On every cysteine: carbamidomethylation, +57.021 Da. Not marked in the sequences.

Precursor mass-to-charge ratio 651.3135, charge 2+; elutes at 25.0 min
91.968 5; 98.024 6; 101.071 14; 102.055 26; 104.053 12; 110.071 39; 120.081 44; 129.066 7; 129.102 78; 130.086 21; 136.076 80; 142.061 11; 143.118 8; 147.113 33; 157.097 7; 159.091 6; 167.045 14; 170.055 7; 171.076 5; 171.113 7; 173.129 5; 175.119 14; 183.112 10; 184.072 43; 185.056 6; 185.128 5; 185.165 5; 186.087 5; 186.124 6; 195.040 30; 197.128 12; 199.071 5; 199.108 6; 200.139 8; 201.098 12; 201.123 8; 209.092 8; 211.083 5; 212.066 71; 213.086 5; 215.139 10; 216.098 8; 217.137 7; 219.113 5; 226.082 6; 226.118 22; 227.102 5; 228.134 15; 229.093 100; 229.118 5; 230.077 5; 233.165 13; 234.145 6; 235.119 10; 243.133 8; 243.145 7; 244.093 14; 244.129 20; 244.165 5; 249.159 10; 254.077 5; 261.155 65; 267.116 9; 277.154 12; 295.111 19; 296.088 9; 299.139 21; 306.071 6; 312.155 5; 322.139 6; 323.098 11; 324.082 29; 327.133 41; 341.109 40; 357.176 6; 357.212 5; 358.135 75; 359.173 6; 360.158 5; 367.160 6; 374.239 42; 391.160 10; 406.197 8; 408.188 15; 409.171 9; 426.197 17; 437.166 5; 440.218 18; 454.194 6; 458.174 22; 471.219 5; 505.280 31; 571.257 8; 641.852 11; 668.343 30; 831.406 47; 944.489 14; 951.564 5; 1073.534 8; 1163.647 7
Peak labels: 147.113 is y1 +K | 261.155 is y2 +N | 374.239 is y3 +L | 505.280 is y4 +M | 668.343 is y5 +Y | 831.406 is y6 +Y | 944.489 is y7 +I | 1073.534 is y8 +E | 229.093 is b2 +NN | 358.135 is b3 +E | 471.219 is b4 +I | 129.102 is y1-H2O | 130.086 is y1-NH3 | 243.145 is y2-H2O | 244.129 is y2-NH3 | 357.212 is y3-NH3 | 211.083 is b2-H2O | 212.066 is b2-NH3 | 341.109 is b3-NH3 | 454.194 is b4-NH3 | 201.098 is a2 | 200.139 is int. LN-CO | 215.139 is int. EI-CO | 216.098 is int. NE-CO | 226.082 is int. NE-H2O | 228.134 is int. LN | 243.133 is int. EI | 244.093 is int. NE | 249.159 is int. IY-CO | 267.116 is int. YM-CO | 277.154 is int. IY | 295.111 is int. YM | 299.139 is int. YY-CO | 327.133 is int. YY | 357.176 is int. NEI | 359.173 is int. MLN | 406.197 is int. EIY | 440.218 is int. IYY | 458.174 is int. YYM | 571.257 is int. IYYM | 102.055 is E immonium | 104.053 is M immonium | 136.076 is Y immonium
Top candidate: NNEIYYMLNK
Reliability: high
PTMs: none | Theoretical neutral mass: 1300.6122 Da | Precursor mass error: +0.2 ppm | Intensity explained: 64% | Observed mass: 1300.612 Da | Stretches of unproven order: none

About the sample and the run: The protein sample was treated with trypsin for digestion. Acquisition: HCD on Q Exactive.